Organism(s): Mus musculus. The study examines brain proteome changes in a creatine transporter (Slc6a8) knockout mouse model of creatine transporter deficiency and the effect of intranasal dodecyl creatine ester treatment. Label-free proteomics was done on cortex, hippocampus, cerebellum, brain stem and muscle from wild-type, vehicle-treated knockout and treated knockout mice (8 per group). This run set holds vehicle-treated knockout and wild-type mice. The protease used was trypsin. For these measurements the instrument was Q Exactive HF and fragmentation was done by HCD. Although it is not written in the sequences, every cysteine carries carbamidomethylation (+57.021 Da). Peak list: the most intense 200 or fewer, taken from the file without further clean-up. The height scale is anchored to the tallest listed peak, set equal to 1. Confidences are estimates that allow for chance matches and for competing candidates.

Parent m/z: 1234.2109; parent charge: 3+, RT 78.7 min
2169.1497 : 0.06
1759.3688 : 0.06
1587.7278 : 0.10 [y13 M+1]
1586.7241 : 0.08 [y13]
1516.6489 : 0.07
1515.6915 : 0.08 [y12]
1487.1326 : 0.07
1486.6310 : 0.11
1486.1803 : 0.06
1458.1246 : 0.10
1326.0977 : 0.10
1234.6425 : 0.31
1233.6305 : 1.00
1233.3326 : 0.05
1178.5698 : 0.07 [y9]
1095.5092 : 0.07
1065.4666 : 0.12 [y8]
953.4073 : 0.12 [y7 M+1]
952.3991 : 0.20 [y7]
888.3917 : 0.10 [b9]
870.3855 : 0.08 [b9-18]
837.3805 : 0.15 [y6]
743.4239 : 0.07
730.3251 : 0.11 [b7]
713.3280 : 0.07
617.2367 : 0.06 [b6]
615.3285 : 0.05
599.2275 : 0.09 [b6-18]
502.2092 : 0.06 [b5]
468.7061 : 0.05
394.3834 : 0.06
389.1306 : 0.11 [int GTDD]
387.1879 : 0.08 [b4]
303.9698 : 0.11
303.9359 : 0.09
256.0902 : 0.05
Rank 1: DLGTDDLGTYSCDVTDTDGIASSYLIDEEEM[Oxidation]KR
Certainty: 90%
Precursor mass error: +4.9 ppm
Share of listed intensity explained: 38%
Protein match: Myomesin-1 (Myom1, Q62234)
Residues: 1181-1213
Protein's organism: Mus musculus
Measured neutral mass: 3699.611 Da
Residues whose order the peaks leave open: D1-T4, G8-T9, Y10-I20, S22-Y24, E28-R33